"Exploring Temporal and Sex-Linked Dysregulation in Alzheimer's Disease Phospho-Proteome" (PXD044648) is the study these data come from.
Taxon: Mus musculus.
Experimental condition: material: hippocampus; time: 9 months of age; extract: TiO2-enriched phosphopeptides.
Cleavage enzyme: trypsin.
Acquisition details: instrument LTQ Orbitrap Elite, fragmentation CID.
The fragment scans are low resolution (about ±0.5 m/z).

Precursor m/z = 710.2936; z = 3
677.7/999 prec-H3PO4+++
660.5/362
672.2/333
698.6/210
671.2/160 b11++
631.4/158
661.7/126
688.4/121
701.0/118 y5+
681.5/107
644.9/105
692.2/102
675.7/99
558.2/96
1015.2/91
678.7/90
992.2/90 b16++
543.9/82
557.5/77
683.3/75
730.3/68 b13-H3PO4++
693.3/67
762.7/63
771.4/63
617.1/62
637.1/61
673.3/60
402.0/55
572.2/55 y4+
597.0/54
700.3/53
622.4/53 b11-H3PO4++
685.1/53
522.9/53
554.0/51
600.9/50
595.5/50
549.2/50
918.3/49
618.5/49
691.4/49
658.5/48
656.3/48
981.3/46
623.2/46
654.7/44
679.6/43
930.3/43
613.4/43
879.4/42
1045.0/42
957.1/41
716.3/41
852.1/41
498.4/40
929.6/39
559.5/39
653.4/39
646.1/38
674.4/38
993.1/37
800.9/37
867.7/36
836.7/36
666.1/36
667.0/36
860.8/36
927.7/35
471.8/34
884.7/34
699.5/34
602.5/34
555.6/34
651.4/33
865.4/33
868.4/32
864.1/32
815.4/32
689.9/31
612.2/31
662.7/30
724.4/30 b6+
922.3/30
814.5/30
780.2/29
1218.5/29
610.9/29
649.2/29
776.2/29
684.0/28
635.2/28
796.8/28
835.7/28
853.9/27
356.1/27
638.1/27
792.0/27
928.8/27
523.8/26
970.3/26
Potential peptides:
1. RSLAES[Phospho]GLNWFSES[Phospho]EEK: tentative
2. RS[Phospho]LAESGLNWFSES[Phospho]EEK: tentative
3. RSLAESGLNWFS[Phospho]ES[Phospho]EEK: speculative
These differ only in where the modification sits.
Protein match: Neuron navigator 1 (Nav1, Q8CH77); Position in protein: 466-482; Precursor neutral mass: 2127.859 Da